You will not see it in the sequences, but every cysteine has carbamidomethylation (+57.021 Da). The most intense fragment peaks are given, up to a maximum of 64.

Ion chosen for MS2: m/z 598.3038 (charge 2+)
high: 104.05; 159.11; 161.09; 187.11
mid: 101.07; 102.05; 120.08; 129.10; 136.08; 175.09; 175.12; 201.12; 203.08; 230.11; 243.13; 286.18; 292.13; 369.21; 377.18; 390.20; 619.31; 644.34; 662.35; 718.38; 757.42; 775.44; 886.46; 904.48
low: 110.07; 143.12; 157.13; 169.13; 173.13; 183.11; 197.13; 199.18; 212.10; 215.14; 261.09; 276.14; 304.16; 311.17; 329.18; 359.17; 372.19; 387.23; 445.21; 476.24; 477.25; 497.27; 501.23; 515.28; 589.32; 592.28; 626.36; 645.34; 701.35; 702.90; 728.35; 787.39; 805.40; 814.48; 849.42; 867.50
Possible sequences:
#1 SVVTQFLEMAA | 0.99
Calculated mass: 1194.5955 Da
Annotation: immonium Q (101.07), immonium E (102.05), immonium M (104.05), immonium F (120.08), a2 (159.11), y2 (161.09), int(VT-28) (173.13), int(MA-28) (175.09), int(VT-18) (183.11), b2 (187.11), int(VT) (201.12), int(MA) (203.08), int(TQ-18) (212.10), int(LE-28) (215.14), int(TQ) (230.11), int(LE) (243.13), int(EM) (261.09), int(QF) (276.14), b3 (286.18), y3 (292.13), int(VTQ-18) (311.17), int(VTQ) (329.18), int(TQF-18) (359.17), b4-18 (369.21), int(FLE-18) (372.19), int(TQF) (377.18), b4 (387.23), int(FLE) (390.20), int(LEMA) (445.21), b5-18 (497.27), b5 (515.28), b6-18 (644.34), b6 (662.35), b7-18 (757.42), b7 (775.44), b8-18 (886.46), b8 (904.48)

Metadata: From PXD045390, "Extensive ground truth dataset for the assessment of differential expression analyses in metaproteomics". Digestion enzyme: trypsin. Acquired on Orbitrap Exploris 480 with HCD.